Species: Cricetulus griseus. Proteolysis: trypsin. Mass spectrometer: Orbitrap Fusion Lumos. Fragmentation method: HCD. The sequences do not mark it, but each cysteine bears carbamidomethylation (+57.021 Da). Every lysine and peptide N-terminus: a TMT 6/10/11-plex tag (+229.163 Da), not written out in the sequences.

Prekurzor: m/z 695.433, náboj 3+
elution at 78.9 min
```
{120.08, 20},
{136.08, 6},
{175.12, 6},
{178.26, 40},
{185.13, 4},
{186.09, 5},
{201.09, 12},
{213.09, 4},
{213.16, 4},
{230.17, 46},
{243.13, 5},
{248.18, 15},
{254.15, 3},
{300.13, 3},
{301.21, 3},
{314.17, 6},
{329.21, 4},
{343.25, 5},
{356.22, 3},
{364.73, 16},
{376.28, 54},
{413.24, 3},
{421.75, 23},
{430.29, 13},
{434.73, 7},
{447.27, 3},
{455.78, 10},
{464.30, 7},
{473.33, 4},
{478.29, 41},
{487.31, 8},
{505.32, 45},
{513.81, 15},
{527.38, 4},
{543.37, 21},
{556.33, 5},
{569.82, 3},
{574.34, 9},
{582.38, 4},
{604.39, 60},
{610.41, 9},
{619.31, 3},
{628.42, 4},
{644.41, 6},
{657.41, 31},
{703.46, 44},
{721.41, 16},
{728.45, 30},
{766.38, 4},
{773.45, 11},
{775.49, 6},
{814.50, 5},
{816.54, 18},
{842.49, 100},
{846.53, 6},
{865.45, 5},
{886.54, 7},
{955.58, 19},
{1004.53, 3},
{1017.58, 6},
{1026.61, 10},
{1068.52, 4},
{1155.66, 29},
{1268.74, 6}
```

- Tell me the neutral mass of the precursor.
  2083.277 Da = 3 × (m/z − 1.00728).

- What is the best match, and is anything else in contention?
  SILNANIAELLVVEK [near certain]

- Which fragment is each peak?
  y1 (376.28), y2 (505.32), y3 (604.39), y4 (703.46), y5 (816.54), b2 (430.29), b3 (543.37), b4 (657.41), b5 (728.45), b6 (842.49), b7 (955.58), b8 (1026.61), b9 (1155.66), b10 (1268.74), y2-H2O (487.31), a6 (814.50), int IA (185.13), int NA (186.09), int AE (201.09), int LV (213.16), int EL (243.13), int NAN (300.13), int IAE (314.17), int ELL (356.22), cleaved tag (230.17)

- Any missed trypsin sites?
  None.

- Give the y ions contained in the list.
  y1, y2, y3, y4 and y5.